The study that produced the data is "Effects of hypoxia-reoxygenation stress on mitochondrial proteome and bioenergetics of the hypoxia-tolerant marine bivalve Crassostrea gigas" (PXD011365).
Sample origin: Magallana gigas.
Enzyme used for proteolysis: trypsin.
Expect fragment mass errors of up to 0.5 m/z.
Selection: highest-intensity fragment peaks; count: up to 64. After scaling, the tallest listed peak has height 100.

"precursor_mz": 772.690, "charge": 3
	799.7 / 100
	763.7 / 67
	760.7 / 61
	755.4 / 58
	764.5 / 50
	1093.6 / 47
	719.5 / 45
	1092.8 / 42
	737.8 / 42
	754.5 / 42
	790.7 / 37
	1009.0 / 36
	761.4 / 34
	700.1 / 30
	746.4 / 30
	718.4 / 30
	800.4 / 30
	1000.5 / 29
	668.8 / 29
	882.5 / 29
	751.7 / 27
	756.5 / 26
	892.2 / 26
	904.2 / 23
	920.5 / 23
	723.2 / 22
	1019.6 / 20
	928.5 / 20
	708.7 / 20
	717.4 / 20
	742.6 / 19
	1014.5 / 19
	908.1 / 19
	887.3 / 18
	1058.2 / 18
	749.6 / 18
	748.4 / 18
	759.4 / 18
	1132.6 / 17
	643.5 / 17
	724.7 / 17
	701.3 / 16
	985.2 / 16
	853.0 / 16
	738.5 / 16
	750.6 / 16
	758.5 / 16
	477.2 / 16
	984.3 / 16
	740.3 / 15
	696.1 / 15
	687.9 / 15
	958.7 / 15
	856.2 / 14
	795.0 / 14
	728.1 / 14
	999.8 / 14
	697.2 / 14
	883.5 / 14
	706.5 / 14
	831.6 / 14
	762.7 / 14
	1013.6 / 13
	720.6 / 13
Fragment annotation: 477.2 y5 | 719.5 y7 | 882.5 y8 | 904.2 y17 2+ | 1009.0 y19 2+ | 799.7 b15 2+ | 856.2 b16 2+ | 920.5 b17 2+ | 720.6 y7 M+1 | 883.5 y8 M+1
Potential peptides:
#1 NGQPITTGGNYETTYIEGASDK - strong, 90%
Mods: none
Formula: C98H150N26O39
Theoretical neutral mass: 2315.0553 Da
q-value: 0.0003
Precursor neutral mass: 2315.048 Da